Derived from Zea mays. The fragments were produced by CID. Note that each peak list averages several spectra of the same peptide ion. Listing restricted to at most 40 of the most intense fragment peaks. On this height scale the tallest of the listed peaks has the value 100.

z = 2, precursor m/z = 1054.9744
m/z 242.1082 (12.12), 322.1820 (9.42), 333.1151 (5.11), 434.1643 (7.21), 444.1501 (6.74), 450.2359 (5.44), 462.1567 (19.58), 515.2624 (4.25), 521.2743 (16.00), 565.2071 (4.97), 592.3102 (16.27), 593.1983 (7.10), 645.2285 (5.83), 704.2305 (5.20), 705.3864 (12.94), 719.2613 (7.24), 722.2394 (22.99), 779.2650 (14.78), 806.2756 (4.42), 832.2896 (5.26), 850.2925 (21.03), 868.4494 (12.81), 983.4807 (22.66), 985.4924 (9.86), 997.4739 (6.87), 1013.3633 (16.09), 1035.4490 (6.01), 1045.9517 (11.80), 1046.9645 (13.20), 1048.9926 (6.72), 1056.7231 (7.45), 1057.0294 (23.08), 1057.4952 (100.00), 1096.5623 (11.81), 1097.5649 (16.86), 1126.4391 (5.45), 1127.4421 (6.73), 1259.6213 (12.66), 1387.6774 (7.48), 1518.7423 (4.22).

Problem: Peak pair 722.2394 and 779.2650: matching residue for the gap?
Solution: That is a gap of 57.0256, so it matches glycine (G) (residue mass 57.0215).

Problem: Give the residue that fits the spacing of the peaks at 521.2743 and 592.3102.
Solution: The gap equals 71.0359 and corresponds to alanine (A), which has a residue mass of 71.0371.

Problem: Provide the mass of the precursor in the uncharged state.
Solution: Using (m/z − 1.00728) × 2, the mass is 2107.934 Da.

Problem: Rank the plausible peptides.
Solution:
1. TC[Carbamidomethyl]AEMEGAYIDYLAAQFR - 0.99

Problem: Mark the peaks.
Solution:
y2	322.1820
y3	450.2359
y4	521.2743
y5	592.3102
y6	705.3864
y7	868.4494
y8	983.4807
y9	1096.5623
y10	1259.6213
y12	1387.6774
b3	333.1151
b4	462.1567
b5	593.1983
b6	722.2394
b7	779.2650
b8	850.2925
b9	1013.3633
b10	1126.4391
b4-H2O	444.1501
b6-H2O	704.2305
b8-H2O	832.2896
a4	434.1643
a5	565.2071
prec-H2O++	1045.9517
b10 M+1	1127.4421

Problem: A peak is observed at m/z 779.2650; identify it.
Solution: m/z 779.2650 represents b7, namely the first 7 residues (TCAEMEG), charge 1+.

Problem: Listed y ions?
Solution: y2, y3, y4, y5, y6, y7, y8, y9, y10 and y12.

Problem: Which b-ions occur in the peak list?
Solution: b3, b4, b5, b6, b7, b8, b9 and b10.